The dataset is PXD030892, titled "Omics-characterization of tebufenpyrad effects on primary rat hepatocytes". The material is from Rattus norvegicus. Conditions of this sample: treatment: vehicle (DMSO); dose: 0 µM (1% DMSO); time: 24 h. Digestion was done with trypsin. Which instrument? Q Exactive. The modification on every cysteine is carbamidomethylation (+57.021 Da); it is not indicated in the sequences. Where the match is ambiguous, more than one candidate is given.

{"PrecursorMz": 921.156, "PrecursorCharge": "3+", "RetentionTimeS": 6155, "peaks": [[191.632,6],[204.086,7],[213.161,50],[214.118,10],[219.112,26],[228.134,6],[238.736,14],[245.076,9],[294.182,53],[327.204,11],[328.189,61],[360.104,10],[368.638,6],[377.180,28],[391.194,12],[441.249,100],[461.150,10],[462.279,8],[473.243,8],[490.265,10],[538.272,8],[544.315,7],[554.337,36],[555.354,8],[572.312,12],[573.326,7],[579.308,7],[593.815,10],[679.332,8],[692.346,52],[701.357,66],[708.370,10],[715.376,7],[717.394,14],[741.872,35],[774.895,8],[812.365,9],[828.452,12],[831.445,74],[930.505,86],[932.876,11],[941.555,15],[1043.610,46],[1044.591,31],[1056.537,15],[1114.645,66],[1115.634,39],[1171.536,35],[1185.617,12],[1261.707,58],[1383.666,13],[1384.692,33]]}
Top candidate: IVDLMKQLDEDTVFALVNYIFFK
Probability correct: 99%
Elemental formula: C131H201N27O36S
Cleavages seen: 16 of 22
Order not shown by the fragments: I1-V2, L4-M5, K6-Q7, D9-E10, D11-T12, F22-K23
Assigned peaks:
213.161 b2
214.118 internal-VN
294.182 y2
327.204 internal-LVN
328.189 b3
360.104 internal-DED
441.249 y3
462.279 b8-H2O++
490.265 internal-LVNY
538.272 internal-NYIF
554.337 y4
572.312 b5
692.346 b12-H2O++
701.357 b12++
717.394 y5
741.872 b13-H2O++
828.452 b7
831.445 y6
930.505 y7
941.555 b8
1043.610 y8
1114.645 y9
1185.617 b10
1261.707 y10
1383.666 b12-H2O
1384.692 b12-NH3